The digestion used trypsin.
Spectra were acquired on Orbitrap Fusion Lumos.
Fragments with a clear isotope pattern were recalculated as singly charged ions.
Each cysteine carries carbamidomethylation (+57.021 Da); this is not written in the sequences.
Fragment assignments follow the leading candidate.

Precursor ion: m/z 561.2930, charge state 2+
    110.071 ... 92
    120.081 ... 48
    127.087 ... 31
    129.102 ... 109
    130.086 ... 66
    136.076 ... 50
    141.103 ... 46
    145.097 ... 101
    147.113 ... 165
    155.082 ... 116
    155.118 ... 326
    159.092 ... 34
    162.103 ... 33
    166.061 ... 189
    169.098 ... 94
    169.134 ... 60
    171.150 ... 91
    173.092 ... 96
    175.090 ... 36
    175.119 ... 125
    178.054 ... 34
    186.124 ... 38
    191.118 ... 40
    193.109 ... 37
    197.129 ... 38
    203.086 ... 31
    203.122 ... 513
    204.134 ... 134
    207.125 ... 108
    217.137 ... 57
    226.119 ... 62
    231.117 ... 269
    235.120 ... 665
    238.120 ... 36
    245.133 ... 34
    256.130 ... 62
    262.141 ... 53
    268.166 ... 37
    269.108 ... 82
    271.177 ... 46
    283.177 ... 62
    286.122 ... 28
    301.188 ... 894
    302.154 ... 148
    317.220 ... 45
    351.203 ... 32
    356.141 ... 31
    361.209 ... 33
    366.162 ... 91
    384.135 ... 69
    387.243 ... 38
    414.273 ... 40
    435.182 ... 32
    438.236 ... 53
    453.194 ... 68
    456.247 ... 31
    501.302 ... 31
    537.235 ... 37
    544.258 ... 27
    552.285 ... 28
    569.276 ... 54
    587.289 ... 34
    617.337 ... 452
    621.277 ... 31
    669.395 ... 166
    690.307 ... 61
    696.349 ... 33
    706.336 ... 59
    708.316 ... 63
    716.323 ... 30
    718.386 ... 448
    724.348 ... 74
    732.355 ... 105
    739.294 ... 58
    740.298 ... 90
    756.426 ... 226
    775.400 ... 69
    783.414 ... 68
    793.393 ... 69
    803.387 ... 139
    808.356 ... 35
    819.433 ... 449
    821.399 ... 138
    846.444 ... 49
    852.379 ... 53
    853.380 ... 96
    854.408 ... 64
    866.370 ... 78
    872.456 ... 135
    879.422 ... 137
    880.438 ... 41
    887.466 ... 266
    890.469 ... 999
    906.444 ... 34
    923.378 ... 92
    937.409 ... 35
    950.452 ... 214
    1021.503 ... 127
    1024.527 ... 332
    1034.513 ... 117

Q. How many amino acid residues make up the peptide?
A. The peptide is 11 residues long.

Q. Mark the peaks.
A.
m/z 110.07: imm H
m/z 129.10: y1-H2O
m/z 130.09: y1-NH3
m/z 147.11: y1
m/z 186.12: y2-H2O
m/z 204.13: y2
m/z 207.13: a2
m/z 235.12: b2
m/z 238.12: int. SPA-H2O
m/z 256.13: int. SPA
m/z 268.17: int. LPG
m/z 283.18: y3-H2O
m/z 301.19: y3
m/z 356.14: int. HMS
m/z 366.16: b3
m/z 414.27: y4
m/z 435.18: b4-H2O
m/z 453.19: b4
m/z 501.30: y5
m/z 552.29: precursor-H2O(2+)
m/z 621.28: b6
m/z 669.40: y7
m/z 690.31: b7-H2O
m/z 708.32: b7
m/z 756.43: y8
m/z 803.39: b8-H2O
m/z 821.40: b8
m/z 887.47: y9
m/z 1024.53: y10

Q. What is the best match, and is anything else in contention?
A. PHMSPASLPGK
Estimated confidence: high

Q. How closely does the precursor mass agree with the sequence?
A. Calculated m/z: 561.2922; error: +1.4 ppm.